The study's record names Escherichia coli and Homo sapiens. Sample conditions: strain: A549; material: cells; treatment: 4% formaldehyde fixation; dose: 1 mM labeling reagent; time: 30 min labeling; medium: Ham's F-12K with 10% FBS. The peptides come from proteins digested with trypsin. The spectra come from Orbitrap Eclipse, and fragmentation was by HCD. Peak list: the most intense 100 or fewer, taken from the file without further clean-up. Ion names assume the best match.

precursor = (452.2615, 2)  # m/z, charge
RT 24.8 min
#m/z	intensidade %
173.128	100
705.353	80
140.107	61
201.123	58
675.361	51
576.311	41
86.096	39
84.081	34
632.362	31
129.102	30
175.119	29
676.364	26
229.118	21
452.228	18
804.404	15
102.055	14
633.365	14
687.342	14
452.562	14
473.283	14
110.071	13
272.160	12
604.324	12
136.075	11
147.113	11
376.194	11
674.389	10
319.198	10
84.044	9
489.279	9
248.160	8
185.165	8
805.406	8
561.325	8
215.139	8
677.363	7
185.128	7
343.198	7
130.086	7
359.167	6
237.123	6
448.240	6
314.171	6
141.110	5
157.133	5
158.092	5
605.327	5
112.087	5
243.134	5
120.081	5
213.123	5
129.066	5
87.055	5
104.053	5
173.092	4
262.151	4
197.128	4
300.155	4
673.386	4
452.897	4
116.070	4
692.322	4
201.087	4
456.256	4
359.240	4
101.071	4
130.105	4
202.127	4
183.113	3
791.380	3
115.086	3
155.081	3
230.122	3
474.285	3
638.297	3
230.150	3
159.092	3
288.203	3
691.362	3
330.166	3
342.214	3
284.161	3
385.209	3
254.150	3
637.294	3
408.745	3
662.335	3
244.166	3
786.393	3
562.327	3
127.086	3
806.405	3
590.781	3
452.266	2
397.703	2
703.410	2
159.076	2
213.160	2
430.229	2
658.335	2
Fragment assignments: {"147.113": "y1 +K", "248.160": "y2 +T", "319.198": "y3 +A", "448.240": "y4 +E", "561.325": "y5 +L", "632.362": "y6 +A", "408.745": "y7^2 +K[Propionyl]", "272.160": "b2 +SK[Propionyl]", "343.198": "b3 +A", "129.102": "y1-H2O", "130.086": "y1-NH3", "230.150": "y2-H2O", "430.229": "y4-H2O", "254.150": "b2-H2O", "284.161": "b5-H2O^2", "244.166": "a2", "84.044": "imm E-H2O", "84.081": "imm K-NH3", "86.096": "imm L/I", "102.055": "imm E", "130.105": "y1-H2O M+1", "562.327": "y5 M+1", "633.365": "y6 M+1"}
Likeliest peptide: SK[Propionyl]ALEATK
Match probability: 75%
Runners-up: n/a
Precursor neutral mass: 902.508 Da